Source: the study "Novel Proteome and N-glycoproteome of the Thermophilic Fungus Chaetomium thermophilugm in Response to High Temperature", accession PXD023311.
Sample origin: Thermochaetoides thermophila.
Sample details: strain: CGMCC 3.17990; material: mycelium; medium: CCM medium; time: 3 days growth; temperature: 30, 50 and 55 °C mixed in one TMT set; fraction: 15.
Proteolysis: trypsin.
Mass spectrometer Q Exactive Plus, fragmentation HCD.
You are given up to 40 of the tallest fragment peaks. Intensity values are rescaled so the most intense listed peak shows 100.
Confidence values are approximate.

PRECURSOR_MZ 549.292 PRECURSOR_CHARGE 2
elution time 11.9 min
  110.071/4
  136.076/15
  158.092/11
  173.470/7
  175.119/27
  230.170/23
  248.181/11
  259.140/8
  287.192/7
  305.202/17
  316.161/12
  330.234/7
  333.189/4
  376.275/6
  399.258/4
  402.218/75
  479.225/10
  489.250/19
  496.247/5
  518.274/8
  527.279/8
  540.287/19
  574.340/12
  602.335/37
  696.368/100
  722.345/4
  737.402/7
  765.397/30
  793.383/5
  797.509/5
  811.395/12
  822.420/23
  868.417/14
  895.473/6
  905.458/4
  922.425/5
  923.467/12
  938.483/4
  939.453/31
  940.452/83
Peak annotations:
* 136.08 = Y immonium
* 158.09 = y1-NH3
* 175.12 = y1
* 230.17 = whole tag
* 259.14 = y2-NH3
* 287.19 = b1
* 316.16 = y3-NH3
* 333.19 = y3
* 402.22 = b2
* 479.23 = y4-NH3
* 489.25 = b3
* 496.25 = y4
* 540.29 = precursor-H2O++
* 574.34 = a4
* 602.34 = b4
* 696.37 = y6
* 737.40 = a5
* 765.40 = b5
* 793.38 = y7-H2O
* 811.40 = y7
* 822.42 = b6
* 895.47 = a7
* 905.46 = b7-H2O
* 923.47 = b7
Interpretation: (+229.16)-GN(+0.98)SIYGTR
Reliability: 0.99
Other candidates: none
Molecular formula: C44[13C]4H77N12[15N]O16
Calculated mass: 1096.5716 Da
Intensity explained: 69%
Backbone bonds with an ion: 7 of 7
From protein: Carbohydrate esterase family 16 protein (CTHT_0038570, G0S8M1)
Position in protein: 350-357
Protein's organism: Chaetomium thermophilum